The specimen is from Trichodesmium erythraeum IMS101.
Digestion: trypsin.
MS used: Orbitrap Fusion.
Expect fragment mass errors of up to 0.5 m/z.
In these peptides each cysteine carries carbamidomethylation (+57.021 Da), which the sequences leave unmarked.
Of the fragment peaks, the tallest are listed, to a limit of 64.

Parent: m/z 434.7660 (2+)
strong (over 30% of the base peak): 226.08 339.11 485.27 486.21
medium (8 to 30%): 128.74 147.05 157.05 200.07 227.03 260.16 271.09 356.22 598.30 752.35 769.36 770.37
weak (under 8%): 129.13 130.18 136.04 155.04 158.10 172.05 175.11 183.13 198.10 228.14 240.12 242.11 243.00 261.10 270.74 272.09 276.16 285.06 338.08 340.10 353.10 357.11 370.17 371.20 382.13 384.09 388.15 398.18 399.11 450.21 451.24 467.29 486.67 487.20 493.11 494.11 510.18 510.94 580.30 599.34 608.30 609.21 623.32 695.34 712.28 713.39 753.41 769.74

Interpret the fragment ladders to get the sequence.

The precursor sits at m/z 434.7660 with charge 2+, so the neutral mass is 867.517 Da.

Reading from the C-terminal end, the y series starts at water plus a proton (19.018):
y1 147.05: +128.03 = K/Q
y2 260.16: +113.11 = L/I
y3 388.15: +127.99 = K/Q
y4 485.27: +97.12 = P
y5 598.30: +113.03 = L/I
y7 769.36: +171.06 = a gap consistent with G + N
End of the y ladder to MH+: 99.16 = V

The b-ion series, read from the N-terminus, with a start of 1.007 (one proton):
b(n) 157.05: +156.04 = a gap consistent with R, or G + V
b(n) 271.09: +114.04 = N
b(n) 384.09: +113.00 = L/I
b(n) 609.21: +225.12 = a gap consistent with K/Q + P
Last b -> MH+ - H2O (whole peptide): 241.30 = a gap consistent with K/Q + L/I

b 157.05 plus y 769.36 differs from the neutral mass plus two protons by 56.88 = G

With a calculated mass of 867.518 Da, VGNIPQLK is the matched peptide. The mass differences alone cannot distinguish L from I or K from Q.

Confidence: secure, 99%
Fragment assignments:
m/z 147.05: y1
m/z 157.05: b2
m/z 242.11: y2-18
m/z 260.16: y2
m/z 271.09: b3
m/z 356.22: a4
m/z 370.17: y3-18
m/z 371.20: y3-17
m/z 384.09: b4
m/z 388.15: y3
m/z 485.27: y4
m/z 486.21: y4 iso1
m/z 598.30: y5
m/z 609.21: b6
m/z 695.34: y6-17
m/z 752.35: y7-17
m/z 769.36: y7